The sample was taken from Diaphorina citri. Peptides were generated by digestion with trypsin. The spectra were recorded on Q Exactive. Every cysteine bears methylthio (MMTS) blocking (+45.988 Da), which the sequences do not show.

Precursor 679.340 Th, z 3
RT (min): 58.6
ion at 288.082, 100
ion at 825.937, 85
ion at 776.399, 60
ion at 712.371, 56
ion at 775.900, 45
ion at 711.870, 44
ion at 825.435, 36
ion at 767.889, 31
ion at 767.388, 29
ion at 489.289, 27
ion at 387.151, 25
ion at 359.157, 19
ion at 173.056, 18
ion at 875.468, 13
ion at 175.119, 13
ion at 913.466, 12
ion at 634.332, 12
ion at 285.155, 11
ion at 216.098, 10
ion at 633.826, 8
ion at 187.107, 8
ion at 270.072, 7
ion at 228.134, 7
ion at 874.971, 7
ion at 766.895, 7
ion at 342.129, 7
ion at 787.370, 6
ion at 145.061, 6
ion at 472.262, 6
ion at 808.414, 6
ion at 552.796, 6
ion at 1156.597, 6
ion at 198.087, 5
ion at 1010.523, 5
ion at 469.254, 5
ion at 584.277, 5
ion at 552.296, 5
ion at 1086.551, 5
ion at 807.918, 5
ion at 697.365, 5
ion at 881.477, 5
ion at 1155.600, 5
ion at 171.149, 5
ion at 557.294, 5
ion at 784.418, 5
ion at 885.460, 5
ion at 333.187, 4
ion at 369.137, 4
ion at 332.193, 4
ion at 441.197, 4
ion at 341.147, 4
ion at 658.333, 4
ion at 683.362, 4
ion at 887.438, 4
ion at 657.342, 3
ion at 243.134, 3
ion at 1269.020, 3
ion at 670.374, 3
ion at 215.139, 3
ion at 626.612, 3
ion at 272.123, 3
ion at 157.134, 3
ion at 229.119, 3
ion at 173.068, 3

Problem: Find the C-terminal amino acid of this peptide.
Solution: Arginine, i.e. R.

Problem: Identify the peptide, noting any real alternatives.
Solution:
* DGDVVQGVYSLVEADGTRR (0.99)

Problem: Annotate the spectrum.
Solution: 145.061: a2 | 173.056: b2 | 175.119: y1 | 228.134: int. VQ | 229.119: int. VE | 270.072: b3-18 | 272.123: int. GDV | 285.155: int. VQG | 288.082: b3 | 359.157: a4 | 369.137: b4-18 | 387.151: b4 | 472.262: y4-17 | 489.289: y4 | 552.296: y10^2 | 552.796: y10^2 isotope | 633.826: y11^2 | 634.332: y11^2 isotope | 657.342: y6-18 | 658.333: y6-17 | 683.362: y12^2 | 711.870: y13^2 | 712.371: y13^2 isotope | 766.895: y14-18^2 | 767.388: y14-17^2 | 767.889: y14-17^2 isotope | 775.900: y14^2 | 776.399: y14^2 isotope | 787.370: y7-17 | 825.435: y15^2 | 874.971: y16^2 | 875.468: y16^2 isotope | 885.460: y8-18 | 1086.551: y10-17

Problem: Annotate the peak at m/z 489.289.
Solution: Assignment for m/z 489.289: y4, i.e. the last 4 residues (GTRR), charge 1+.

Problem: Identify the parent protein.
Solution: Larval cuticle protein A2B-like (LOC103516677, A0A1S3DFD7), residues 58 to 76.

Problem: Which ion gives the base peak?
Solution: The signal at m/z 288.082 corresponds to b3, namely the first 3 residues (DGD), charge 1+.